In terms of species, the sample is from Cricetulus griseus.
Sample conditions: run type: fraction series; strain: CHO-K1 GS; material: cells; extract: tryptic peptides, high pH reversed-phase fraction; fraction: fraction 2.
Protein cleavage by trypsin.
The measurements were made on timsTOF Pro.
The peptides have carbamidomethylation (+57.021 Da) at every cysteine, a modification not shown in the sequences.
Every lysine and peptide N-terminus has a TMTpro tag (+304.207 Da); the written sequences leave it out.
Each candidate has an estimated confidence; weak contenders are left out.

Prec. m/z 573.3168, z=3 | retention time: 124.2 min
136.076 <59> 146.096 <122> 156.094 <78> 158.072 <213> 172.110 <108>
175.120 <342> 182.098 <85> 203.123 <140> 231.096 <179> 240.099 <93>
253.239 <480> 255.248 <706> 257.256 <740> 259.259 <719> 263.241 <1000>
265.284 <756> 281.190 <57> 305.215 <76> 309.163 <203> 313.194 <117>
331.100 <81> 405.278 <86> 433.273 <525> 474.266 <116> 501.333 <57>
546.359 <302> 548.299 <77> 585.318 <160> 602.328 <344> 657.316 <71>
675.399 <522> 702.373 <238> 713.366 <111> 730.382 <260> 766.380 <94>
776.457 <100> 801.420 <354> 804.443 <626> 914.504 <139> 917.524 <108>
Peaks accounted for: 175.120 [y1 +R] | 474.266 [y4 +AID] | 602.328 [y5 +Q] | 730.382 [y6 +Q] | 801.420 [y7 +A] | 914.504 [y8 +L] | 433.273 [b1 +Q] | 546.359 [b2 +L] | 675.399 [b3 +E] | 804.443 [b4 +E] | 917.524 [b5 +L] | 405.278 [a1] | 305.215 [intact tag]
Best candidate: QLEELAQQAIDR
Confidence in the match: high
Modifications: only the fixed ones
Formula: C67[13C]7H125N19[15N]2O25
Monoisotopic mass: 1716.9331 Da
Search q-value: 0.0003
Protein's organism: Cricetulus griseus
Measured neutral mass: 1716.929 Da